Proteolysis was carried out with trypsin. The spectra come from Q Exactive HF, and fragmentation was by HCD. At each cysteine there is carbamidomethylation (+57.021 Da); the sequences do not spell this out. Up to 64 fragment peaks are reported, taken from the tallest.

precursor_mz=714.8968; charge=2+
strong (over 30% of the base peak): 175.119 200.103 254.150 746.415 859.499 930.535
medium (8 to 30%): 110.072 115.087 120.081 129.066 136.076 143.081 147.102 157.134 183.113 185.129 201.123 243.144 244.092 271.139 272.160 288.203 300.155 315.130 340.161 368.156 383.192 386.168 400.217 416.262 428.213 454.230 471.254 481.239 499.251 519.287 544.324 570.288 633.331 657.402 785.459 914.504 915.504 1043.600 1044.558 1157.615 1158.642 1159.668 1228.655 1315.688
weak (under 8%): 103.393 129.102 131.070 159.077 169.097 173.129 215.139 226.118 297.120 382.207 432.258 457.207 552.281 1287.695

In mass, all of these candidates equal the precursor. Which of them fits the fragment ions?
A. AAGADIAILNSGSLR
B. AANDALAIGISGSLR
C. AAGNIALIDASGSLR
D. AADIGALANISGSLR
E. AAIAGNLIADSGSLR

Option A. Matched b and y fragment ions: 15 for A, 5 for B, 6 for C, 9 for D and 5 for E.

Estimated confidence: 0.99
Explained peaks: 115.087 a(2)+; 129.066 internal-AG; 143.081 b(2)+; 157.134 internal-IA-CO; 173.129 internal-SL-CO; 175.119 y(1)+; 183.113 internal-SL-H2O; 185.129 internal-IA; 200.103 b(3)+; 201.123 internal-SL; 243.144 a(4)+; 244.092 internal-GAD; 271.139 b(4)+; 288.203 y(2)+; 300.155 internal-ADI; 315.130 internal-AGAD; 368.156 b(5)-H2O+; 386.168 b(5)+; 432.258 y(4)+; 471.254 a(6)+; 481.239 b(6)-H2O+; 499.251 b(6)+; 519.287 y(5)+; 552.281 b(7)-H2O+; 570.288 b(7)+; 633.331 y(6)+; 746.415 y(7)+; 859.499 y(8)+; 930.535 y(9)+; 1158.642 y(11)+